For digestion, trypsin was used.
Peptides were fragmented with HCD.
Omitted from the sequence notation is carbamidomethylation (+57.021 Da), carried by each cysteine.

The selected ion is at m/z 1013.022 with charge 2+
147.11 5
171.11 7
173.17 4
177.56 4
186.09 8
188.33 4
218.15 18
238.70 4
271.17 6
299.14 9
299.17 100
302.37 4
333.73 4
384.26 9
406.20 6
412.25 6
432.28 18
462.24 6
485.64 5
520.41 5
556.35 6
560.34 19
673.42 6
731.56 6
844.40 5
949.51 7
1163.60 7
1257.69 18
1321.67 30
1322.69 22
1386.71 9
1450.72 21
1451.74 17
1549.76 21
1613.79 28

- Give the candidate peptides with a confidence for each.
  {"IGQIYEGTTNM[+15.9949]QLQTIAK": "99%"}

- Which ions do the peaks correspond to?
  b_3 at 299.17 | y_12 at 1321.67 | y_14 at 1613.79 | y_13 at 1450.72 | y_5 at 560.34 | y_4 at 432.28 | y_2 at 218.15 | y_13-CH4SO at 1386.71 | a_4 at 384.26 | int(GQ) at 186.09 | y_10 at 1163.60 | b_2 at 171.11 | int(IYE) at 406.20 | b_4 at 412.25 | y_6 at 673.42 | a_3 at 271.17 | int(GQIY) at 462.24 | y_1 at 147.11

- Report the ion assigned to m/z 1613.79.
  That peak, m/z 1613.79, is y_14: the last 14 residues (YEGTTNMQLQTIAK), charge 1+.

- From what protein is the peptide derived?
  Short/branched chain specific acyl-CoA dehydrogenase, mitochondrial (AZI85_09590, A0A150WE35, Bdellovibrio bacteriovorus), residues 366 to 383 (shared; other genes: 3).

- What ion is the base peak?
  m/z 299.17 is identified as b_3, representing the first 3 residues (IGQ), charge 1+.